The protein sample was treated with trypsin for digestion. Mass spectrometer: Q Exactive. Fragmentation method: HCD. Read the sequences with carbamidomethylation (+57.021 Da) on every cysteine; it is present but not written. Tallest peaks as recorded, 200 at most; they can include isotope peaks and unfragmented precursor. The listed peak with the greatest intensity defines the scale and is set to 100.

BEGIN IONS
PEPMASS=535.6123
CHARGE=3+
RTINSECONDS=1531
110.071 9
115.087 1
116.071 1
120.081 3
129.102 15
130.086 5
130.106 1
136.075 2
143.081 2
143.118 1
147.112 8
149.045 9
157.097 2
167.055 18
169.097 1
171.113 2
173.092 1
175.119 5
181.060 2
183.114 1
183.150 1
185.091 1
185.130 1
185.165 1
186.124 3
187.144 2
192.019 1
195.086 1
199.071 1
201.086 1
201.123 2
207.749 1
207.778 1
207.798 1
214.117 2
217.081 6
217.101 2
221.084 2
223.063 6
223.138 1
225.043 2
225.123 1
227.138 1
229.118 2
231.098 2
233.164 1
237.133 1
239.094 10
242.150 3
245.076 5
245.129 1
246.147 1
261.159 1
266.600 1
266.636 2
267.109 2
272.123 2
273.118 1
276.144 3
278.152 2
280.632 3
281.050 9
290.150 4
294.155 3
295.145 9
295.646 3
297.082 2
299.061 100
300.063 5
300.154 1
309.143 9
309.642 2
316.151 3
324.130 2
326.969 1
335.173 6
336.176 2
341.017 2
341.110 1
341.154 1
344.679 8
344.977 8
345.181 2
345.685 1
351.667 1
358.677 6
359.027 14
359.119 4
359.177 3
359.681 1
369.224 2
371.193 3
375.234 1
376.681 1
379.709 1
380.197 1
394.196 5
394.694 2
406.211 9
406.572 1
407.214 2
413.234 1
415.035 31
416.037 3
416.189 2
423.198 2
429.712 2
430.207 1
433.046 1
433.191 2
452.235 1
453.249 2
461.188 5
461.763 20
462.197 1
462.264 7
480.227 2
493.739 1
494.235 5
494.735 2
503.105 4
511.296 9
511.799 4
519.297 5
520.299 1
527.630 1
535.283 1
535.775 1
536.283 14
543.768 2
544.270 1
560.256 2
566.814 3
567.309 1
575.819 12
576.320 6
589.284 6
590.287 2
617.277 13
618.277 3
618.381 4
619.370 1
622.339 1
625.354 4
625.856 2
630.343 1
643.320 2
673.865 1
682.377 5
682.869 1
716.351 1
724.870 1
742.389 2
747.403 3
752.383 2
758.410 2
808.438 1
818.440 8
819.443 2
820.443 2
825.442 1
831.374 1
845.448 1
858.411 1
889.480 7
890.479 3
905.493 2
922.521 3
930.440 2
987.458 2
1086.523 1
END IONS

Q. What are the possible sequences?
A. GVHEGHVAAEVIAGMK (confidence 0.99)

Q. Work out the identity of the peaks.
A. 110.07 immonium H | 129.10 a2 | 130.09 y1-NH3 | 130.11 a2 13C | 147.11 y1 | 157.10 b2 | 242.15 internal VAA | 272.12 internal AAE | 276.14 b3-H2O | 278.15 y2 | 294.16 b3 | 300.15 internal AEV | 309.14 b6^2 | 309.64 b6^2 13C | 324.13 internal HEG | 335.17 y3 | 336.18 y3 13C | 358.68 b7^2 | 359.18 b7^2 13C | 359.68 b7^2 13C2 | 371.19 internal VAAE | 394.20 b8^2 | 394.69 b8^2 13C | 406.21 y4 | 407.21 y4 13C | 423.20 b4 | 429.71 b9^2 | 461.19 internal HEGH | 494.24 b10^2 | 494.74 b10^2 13C | 519.30 y5 | 520.30 y5 13C | 543.77 b11^2 | 544.27 b11^2 13C | 589.28 a6 | 590.29 a6 13C | 617.28 b6 | 618.28 b6 13C | 716.35 b7 | 724.87 y14^2 | 747.40 y7 | 818.44 y8 | 819.44 y8 13C | 820.44 y8 13C2 | 858.41 b9 | 889.48 y9 | 890.48 y9 13C | 987.46 b10 | 1086.52 b11

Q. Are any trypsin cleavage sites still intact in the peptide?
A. It has none.

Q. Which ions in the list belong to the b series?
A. b2, b3, b4, b6, b7, b8, b9, b10 and b11.

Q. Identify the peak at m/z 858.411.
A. The peak at m/z 858.411 comes from b9, that is, the first 9 residues (GVHEGHVAA), charge 1+.

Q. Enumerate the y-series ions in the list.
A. y1, y2, y3, y4, y5, y7, y8, y9 and y14.